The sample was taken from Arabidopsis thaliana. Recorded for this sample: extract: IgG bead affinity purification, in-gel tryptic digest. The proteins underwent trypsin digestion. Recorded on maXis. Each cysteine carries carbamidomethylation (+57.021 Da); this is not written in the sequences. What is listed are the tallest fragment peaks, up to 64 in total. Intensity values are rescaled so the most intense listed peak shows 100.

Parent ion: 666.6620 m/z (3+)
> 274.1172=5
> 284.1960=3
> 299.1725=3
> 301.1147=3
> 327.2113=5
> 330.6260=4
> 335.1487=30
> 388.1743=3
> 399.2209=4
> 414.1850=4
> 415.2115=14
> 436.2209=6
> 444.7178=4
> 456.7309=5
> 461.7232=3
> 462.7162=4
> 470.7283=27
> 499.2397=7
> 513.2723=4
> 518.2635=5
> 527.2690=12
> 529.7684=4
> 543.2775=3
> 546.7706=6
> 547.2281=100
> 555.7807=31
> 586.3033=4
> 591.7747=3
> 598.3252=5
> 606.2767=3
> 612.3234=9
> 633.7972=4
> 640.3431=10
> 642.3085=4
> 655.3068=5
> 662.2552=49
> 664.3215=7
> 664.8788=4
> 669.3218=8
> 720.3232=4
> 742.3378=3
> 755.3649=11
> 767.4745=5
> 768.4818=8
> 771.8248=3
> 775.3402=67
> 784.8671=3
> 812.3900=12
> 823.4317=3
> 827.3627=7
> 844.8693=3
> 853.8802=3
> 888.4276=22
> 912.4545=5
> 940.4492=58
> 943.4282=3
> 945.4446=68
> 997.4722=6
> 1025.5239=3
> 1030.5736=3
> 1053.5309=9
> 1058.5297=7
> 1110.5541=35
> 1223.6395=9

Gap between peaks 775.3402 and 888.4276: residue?
They sit 113.0874 apart, and that matches leucine or isoleucine (L/I) (residue mass 113.0841).

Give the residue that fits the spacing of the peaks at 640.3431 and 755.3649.
It works out to 115.0218, which fits asparagine (N) with deamidation (residue mass 115.0269).

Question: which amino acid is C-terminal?
That is arginine (R).

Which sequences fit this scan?
IGRPTDN(deam)GQIGIIDPDCR
Probability: 0.99

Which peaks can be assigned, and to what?
274.12 y4^2+ | 284.20 internal IGI | 299.17 internal GQI | 301.11 internal N(deam)GQ | 327.21 b3 | 335.15 y2 | 388.17 y6^2+ | 399.22 internal GIID | 444.72 y7^2+ | 461.72 b9-18^2+ | 470.73 b9^2+ | 518.26 b10-18^2+ | 527.27 b10^2+ | 529.77 y9^2+ | 546.77 b11-18^2+ | 547.23 y4 | 555.78 b11^2+ | 612.32 b12^2+ | 640.34 b6 | 662.26 y5 | 755.36 b7 | 775.34 y6 | 812.39 b8 | 888.43 y7 | 912.45 a9 | 940.45 b9 | 945.44 y8 | 1053.53 b10 | 1058.53 y9 | 1110.55 b11 | 1223.64 b12

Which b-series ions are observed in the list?
b3, b6, b7, b8, b9, b10, b11 and b12.

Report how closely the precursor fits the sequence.
theoretical_mz=666.6618; error=+0.3 ppm.

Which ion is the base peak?
Ion: y4. m/z: 547.2281. Corresponds to the last 4 residues (PDCR), charge 1+.

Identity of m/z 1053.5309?
The annotation at m/z 1053.5309 is b10, which stands for the first 10 residues (IGRPTDNGQI), charge 1+.